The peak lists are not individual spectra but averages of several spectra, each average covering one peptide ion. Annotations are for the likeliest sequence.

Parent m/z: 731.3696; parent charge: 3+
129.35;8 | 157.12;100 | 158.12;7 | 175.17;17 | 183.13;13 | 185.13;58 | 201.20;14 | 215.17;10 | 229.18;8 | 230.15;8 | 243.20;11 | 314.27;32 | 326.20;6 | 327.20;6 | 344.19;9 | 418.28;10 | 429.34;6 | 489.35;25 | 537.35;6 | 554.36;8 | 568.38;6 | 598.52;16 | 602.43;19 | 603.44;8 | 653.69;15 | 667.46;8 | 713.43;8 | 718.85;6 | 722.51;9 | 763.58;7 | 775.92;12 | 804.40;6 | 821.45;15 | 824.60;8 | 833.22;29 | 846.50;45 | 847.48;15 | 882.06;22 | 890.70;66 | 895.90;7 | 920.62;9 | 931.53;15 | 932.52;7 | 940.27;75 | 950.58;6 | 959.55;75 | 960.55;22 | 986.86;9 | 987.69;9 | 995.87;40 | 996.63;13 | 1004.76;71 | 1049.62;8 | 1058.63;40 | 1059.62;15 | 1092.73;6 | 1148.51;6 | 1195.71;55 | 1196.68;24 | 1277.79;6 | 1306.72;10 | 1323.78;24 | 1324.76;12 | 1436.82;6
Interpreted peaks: 175.17 is y1; 418.28 is y3; 489.35 is y4; 602.43 is y5; 846.50 is y7; 959.55 is y8; 1058.63 is y9; 1195.71 is y10; 598.52 is y10 2+; 1323.78 is y11; 1436.82 is y12; 718.85 is y12 2+; 775.92 is y13 2+; 833.22 is y14 2+; 890.70 is y15 2+; 940.27 is y16 2+; 1004.76 is y17 2+; 185.13 is b2; 314.27 is b3; 713.43 is y6-H2O; 1306.72 is y11-NH3; 722.51 is b13-H2O 2+; 157.12 is y1-H2O or a2; 603.44 is y5 13C; 847.48 is y7 13C; 960.55 is y8 13C; 1059.62 is y9 13C; 1196.68 is y10 13C; 1324.76 is y11 13C
Interpretation: ALEVDNNLQHVLDELANER
Estimated confidence: 0.99
Not ruled out: nothing close
Modifications: none
Chemical formula: C92H150N28O34
Calculated mass: 2191.0869 Da
Order not fixed by the main ion series: A1-L2, D13-E14, N17-E18

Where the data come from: Species of origin: Zea mays. Fragmentation type: HCD. Fragment m/z values are accurate only to about 0.5.